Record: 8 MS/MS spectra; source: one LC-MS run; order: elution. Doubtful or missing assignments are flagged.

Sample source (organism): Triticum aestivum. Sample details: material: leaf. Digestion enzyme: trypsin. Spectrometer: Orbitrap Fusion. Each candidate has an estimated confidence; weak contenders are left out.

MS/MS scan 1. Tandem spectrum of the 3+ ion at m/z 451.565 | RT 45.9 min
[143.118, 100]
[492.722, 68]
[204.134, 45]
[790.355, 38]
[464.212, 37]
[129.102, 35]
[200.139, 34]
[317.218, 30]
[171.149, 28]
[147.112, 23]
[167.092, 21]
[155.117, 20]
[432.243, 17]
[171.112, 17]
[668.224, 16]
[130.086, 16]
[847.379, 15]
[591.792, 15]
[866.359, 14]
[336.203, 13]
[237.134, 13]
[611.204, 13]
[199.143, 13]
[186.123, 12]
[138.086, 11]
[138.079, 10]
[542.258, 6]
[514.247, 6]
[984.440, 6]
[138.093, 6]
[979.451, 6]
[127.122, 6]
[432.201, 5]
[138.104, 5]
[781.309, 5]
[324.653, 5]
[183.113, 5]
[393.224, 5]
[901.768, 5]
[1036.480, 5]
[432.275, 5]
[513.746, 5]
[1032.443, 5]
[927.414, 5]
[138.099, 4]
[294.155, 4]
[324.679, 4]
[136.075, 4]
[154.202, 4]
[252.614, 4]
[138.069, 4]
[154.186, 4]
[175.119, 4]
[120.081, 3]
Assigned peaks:
  147.112 y1 +K
  204.134 y2 +G
  317.218 y3 +L
  432.243 y4 +D
  790.355 y8
  984.440 y9 +H(cam)
  492.722 y9²⁺
  542.258 y10²⁺ +V
  591.792 y11²⁺ +V
  171.112 b2 +AV
  1036.480 b10
  129.102 y1-H2O
  130.086 y1-NH3
  186.123 y2-H2O
  143.118 a2
  171.149 internal VV-CO
  199.143 internal VV
  294.155 internal VH(cam)
  393.224 internal VVH(cam)
Likeliest peptide: AVVVH(cam)GDADDLGK (40%) or AVVVHGDAD(cam)DLGK (15%) or AVVVHGD(cam)ADDLGK (15%) or none of these (30%)
These differ only in where the modification sits.

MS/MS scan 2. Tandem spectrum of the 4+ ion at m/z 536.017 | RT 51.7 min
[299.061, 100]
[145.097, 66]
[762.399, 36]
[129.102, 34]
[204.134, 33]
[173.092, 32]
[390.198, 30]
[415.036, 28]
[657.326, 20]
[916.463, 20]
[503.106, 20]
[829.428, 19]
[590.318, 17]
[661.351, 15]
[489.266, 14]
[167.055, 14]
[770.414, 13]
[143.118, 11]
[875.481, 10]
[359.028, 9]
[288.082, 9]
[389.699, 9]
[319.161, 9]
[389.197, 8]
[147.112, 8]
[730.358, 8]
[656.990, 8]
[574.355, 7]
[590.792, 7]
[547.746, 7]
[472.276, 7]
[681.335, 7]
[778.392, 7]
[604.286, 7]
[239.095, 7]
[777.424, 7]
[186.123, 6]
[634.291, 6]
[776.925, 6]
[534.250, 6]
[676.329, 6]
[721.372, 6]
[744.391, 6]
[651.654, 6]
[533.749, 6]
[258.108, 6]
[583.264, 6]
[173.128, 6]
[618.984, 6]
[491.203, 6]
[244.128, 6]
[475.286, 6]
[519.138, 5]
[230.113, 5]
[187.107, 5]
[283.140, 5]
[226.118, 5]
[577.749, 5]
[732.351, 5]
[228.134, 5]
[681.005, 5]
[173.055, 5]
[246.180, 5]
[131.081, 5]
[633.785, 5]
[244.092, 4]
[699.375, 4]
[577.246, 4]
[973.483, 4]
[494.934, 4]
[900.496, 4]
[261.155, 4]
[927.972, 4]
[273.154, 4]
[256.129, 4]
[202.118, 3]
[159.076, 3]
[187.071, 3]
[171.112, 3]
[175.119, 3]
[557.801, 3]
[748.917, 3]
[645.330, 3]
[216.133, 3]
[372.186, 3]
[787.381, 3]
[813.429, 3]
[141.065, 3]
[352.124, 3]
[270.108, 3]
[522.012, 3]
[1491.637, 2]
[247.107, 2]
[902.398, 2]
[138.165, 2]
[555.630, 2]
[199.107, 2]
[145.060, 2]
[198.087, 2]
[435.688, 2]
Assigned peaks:
  147.112 y1 +K
  204.134 y2 +G
  319.161 y3 +D
  390.198 y4 +A
  489.266 y5 +V
  590.318 y6 +T
  661.351 y7 +A
  762.399 y8 +T
  875.481 y9 +I
  776.925 y15²⁺
  656.990 y19³⁺
  173.092 b2 +TA
  577.246 b11²⁺
  633.785 b12²⁺ +L
  129.102 y1-H2O
  186.123 y2-H2O
  187.107 y2-NH3
  372.186 y4-H2O
  744.391 y8-H2O
  270.108 b3-H2O
  145.097 a2
  244.092 internal ADG
  288.082 internal DGD
  577.749 b11²⁺ 13C
  634.291 b12²⁺ 13C
  777.424 y15²⁺ 13C
Likeliest peptide: TADGDEGGKH(cam)QLITATVADGK (55%) or (cam)-TADGDEGGKHQLITATVADGK (5%) or TADGDEGGK(cam)HQLITATVADGK (5%) or none of these (35%)
These differ only in where the modification sits.

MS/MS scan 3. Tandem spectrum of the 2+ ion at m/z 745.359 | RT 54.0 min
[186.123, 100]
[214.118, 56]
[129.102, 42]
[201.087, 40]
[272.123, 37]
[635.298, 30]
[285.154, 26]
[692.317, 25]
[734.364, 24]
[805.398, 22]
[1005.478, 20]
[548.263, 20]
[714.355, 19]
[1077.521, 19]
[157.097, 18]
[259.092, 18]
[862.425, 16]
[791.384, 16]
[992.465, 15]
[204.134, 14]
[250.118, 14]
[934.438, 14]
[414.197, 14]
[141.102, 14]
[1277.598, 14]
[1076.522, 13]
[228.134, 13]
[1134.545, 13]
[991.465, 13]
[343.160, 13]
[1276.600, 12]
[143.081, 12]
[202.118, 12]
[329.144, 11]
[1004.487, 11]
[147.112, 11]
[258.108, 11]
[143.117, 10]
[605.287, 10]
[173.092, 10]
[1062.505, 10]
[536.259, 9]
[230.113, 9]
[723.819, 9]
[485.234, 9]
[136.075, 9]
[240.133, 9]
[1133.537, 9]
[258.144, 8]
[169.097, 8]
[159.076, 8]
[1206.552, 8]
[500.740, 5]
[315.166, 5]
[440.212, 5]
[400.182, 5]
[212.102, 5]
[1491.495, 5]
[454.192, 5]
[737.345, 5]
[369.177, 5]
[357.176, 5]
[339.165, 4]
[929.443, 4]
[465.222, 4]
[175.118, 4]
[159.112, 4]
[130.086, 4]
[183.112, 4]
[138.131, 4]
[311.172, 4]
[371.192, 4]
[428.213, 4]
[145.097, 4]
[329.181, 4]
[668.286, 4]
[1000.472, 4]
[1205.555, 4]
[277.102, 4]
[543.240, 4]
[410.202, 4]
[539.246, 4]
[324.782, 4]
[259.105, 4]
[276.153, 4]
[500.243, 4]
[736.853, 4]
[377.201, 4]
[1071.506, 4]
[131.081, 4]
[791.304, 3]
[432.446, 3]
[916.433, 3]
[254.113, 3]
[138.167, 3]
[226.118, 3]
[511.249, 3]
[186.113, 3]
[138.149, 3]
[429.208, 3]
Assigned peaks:
  147.112 y1 +K
  276.153 y2 +E
  377.201 y3 +T
  548.263 y5 +GN
  635.298 y6 +S
  734.364 y7 +V
  805.398 y8 +A
  934.438 y9 +E
  1005.478 y10 +A
  1076.522 y11 +A
  1205.555 y12 +E
  1276.600 y13 +A
  214.118 b2 +(cam)-GV
  285.154 b3 +A
  414.197 b4 +E
  485.234 b5 +A
  129.102 y1-H2O
  130.086 y1-NH3
  258.144 y2-H2O
  916.433 y9-H2O
  186.123 a2
  736.853 precursor-NH3²⁺
  254.113 internal AEA-H2O
  259.105 internal SGN
  272.123 internal AEA
  315.166 internal AVSG
  343.160 internal AEAA
  371.192 internal VAEA
  1277.598 y13 13C
Likeliest peptide: (cam)-GVAEAAEAVSGNTEK (65%) or none of these (35%)

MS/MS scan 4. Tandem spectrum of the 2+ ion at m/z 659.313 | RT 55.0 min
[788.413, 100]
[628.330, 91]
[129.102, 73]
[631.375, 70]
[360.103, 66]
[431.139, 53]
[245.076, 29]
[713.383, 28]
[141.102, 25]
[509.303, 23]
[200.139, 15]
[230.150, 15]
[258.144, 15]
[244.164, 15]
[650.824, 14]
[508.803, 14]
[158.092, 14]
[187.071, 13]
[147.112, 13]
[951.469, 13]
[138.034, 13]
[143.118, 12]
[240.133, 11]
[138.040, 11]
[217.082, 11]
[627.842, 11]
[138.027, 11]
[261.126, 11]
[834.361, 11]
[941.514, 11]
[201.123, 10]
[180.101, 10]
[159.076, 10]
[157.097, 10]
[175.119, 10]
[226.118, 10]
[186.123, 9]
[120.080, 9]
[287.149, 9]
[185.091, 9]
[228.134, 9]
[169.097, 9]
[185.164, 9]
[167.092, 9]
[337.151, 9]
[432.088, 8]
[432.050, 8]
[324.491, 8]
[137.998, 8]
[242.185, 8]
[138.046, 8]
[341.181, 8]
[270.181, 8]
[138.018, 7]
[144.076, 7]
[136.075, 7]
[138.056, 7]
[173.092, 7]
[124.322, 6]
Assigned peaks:
  147.112 y1 +K
  788.413 y8
  245.076 b2 +DE
  360.103 b3 +D
  431.139 b4 +A
  129.102 y1-H2O
  217.082 a2
  341.181 internal VPSG
Likeliest peptide: DEDAVPSGVDVSK (75%) or none of these (25%)

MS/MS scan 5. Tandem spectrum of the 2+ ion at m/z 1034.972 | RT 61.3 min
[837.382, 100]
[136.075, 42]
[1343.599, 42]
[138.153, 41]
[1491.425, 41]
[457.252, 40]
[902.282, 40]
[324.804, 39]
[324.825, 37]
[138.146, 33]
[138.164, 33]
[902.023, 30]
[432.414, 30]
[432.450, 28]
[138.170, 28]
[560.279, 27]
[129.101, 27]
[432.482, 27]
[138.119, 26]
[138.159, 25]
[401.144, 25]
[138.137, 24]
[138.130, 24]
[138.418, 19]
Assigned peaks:
  560.279 y6
  837.382 y9 +GGY
  1343.599 y14
  129.101 y1-H2O
  136.075 immonium Y
Likeliest peptide: VYYGTAASAANYGGYGGNANK (60%) or none of these (40%)

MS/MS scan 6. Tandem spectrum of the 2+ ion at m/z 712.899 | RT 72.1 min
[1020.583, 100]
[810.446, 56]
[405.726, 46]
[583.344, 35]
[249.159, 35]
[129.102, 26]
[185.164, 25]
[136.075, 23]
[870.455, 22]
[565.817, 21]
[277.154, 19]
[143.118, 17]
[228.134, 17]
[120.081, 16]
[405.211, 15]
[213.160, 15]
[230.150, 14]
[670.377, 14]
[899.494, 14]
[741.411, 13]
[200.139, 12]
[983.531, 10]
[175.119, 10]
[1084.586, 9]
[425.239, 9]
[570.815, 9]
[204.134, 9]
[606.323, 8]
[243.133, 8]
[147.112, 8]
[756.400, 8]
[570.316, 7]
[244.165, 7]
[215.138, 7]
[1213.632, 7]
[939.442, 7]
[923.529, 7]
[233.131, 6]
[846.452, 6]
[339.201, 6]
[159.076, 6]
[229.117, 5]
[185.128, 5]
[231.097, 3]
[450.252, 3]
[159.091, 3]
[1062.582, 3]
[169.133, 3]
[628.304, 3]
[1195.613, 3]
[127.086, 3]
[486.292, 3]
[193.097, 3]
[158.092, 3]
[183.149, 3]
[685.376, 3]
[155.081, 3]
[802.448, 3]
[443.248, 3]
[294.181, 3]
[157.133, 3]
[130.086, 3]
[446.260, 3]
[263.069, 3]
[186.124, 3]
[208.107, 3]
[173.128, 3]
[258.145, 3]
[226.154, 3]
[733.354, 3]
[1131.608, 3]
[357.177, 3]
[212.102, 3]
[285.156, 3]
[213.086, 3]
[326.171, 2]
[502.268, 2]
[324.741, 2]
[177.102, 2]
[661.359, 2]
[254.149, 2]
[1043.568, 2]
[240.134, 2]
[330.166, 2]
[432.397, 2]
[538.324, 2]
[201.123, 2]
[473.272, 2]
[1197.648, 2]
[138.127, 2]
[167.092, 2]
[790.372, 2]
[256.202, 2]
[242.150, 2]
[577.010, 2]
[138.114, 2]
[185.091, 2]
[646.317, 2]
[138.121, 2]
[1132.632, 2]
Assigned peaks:
  175.119 y1 +R
  810.446 y8
  405.726 y8²⁺
  923.529 y9 +L
  1020.583 y10 +P
  277.154 b2 +YL
  405.211 b3 +Q
  502.268 b4 +P
  158.092 y1-NH3
  1131.608 y11-NH3
  565.817 y11-H2O²⁺
  249.159 a2
  242.150 internal AAV
  339.201 internal LQP
  136.075 immonium Y
Likeliest peptide: YLQPLPPAEAAVR (60%) or none of these (40%)

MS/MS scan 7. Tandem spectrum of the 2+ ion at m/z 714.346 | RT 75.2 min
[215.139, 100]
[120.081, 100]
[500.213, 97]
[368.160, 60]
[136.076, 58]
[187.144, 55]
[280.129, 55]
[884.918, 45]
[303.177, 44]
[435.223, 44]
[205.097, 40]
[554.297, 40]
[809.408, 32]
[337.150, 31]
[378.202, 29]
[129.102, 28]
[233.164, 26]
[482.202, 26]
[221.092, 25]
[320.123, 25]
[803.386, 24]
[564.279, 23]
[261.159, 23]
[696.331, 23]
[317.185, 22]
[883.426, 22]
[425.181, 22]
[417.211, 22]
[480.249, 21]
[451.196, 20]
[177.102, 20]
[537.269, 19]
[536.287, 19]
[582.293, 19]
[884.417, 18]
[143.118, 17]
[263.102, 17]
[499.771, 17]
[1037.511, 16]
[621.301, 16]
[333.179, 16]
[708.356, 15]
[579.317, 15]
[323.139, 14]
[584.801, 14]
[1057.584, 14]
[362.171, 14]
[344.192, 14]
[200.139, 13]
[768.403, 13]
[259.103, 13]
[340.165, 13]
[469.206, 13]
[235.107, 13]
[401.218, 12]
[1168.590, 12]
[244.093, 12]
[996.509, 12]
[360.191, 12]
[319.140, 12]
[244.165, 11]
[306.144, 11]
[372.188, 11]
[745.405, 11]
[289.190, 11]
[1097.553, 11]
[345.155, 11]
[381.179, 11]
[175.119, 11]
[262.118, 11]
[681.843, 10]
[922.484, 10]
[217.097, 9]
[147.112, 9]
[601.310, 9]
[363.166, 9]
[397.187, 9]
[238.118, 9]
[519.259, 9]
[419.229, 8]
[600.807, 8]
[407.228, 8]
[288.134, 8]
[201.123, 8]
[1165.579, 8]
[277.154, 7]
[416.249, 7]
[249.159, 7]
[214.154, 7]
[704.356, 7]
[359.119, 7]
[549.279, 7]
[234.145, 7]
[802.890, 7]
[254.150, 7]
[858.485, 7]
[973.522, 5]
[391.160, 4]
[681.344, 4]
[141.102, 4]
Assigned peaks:
  147.112 y1 +K
  234.145 y2 +S
  381.179 y3 +M(ox)
  480.249 y4 +V
  579.317 y5 +V
  708.356 y6 +E
  809.408 y7 +T
  922.484 y8 +L
  1037.511 y9 +D
  519.259 y9²⁺
  1165.579 y11 +GA
  263.102 b2 +FD
  320.123 b3 +G
  391.160 b4 +A
  129.102 y1-H2O
  363.166 y3-H2O
  416.249 y4-CH4SO
  745.405 y7-CH4SO
  973.522 y9-CH4SO
  235.107 a2
  120.081 immonium F
Likeliest peptide: FDGADLTEVVM(ox)SK (90%)

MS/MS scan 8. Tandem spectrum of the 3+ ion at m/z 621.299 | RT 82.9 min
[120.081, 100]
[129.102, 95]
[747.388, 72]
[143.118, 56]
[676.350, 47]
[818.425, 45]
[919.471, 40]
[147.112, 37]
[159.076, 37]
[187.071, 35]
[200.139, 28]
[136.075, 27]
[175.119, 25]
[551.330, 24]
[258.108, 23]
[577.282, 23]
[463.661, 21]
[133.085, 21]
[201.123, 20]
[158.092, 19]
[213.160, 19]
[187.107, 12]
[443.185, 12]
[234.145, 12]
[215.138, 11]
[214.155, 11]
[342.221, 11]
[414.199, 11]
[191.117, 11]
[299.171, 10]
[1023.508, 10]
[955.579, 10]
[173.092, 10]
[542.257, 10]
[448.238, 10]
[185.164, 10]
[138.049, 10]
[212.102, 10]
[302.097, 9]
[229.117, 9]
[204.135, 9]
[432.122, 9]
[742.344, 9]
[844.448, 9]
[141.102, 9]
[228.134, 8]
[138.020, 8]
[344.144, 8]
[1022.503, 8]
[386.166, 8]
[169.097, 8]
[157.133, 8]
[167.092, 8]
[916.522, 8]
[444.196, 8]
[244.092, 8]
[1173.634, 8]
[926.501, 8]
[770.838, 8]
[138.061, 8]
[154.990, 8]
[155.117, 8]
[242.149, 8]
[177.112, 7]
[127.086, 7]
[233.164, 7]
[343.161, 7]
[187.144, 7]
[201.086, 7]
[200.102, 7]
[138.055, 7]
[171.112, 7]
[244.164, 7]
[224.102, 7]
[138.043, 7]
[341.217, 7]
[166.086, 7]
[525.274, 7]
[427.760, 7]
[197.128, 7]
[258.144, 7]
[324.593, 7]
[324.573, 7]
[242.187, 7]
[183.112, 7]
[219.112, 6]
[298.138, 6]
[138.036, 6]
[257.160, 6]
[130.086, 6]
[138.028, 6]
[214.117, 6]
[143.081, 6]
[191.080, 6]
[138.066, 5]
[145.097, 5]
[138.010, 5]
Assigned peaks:
  147.112 y1 +K
  234.145 y2 +S
  448.238 y4 +DV
  577.282 y5 +E
  676.350 y6 +V
  747.388 y7 +A
  818.425 y8 +A
  919.471 y9 +T
  187.071 b2 +DA
  258.108 b3 +A
  386.166 b4 +Q
  443.185 b5 +G
  542.257 b6 +V
  129.102 y1-H2O
  130.086 y1-NH3
  159.076 a2
  228.134 internal GVA
  242.149 internal AAV
  302.097 internal ADD
  343.161 internal GVAD
  344.144 internal VED
Likeliest peptide: DAAQGVADDVTAAVEDVSK as its M+1 isotope (99%)